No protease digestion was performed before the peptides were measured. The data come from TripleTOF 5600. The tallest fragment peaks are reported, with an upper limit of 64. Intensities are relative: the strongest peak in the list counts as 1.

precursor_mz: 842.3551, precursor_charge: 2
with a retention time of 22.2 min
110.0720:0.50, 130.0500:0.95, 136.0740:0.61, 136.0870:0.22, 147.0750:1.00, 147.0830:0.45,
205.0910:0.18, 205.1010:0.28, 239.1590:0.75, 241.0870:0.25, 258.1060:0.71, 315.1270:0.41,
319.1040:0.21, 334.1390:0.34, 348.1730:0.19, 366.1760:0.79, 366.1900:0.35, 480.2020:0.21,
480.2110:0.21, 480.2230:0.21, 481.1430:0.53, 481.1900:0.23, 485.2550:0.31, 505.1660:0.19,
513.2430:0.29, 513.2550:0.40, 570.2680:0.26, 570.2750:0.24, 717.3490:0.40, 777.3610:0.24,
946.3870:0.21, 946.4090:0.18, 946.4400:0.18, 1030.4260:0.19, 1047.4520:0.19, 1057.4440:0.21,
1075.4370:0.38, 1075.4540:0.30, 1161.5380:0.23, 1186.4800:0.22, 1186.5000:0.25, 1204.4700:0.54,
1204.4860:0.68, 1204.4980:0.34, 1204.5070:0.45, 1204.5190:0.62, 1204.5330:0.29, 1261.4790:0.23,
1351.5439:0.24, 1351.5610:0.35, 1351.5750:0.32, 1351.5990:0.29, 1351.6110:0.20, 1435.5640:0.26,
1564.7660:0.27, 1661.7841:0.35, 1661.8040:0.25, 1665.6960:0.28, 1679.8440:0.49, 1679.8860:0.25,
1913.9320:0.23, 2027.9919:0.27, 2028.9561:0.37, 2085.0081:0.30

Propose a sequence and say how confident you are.
IDHFGFNDEEFGEQ
Confidence in the match: 99%
Could also be: n/a

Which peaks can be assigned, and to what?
{"y1": 147.0750, "y4": 480.2110, "b3": 366.1760, "b4": 513.2430, "b5": 570.2680, "b6": 717.3490, "b8": 946.4090, "b9": 1075.4540, "b10": 1204.4860, "b11": 1351.5610, "y1-NH3": 130.0500, "y2-H2O": 258.1060, "y3-H2O": 315.1270, "b3-H2O": 348.1730, "b9-H2O": 1057.4440, "b10-H2O": 1186.4800, "a4": 485.2550, "a9": 1047.4520, "internal EFG": 334.1390, "Imm-H": 110.0720}

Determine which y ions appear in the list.
y1 and y4.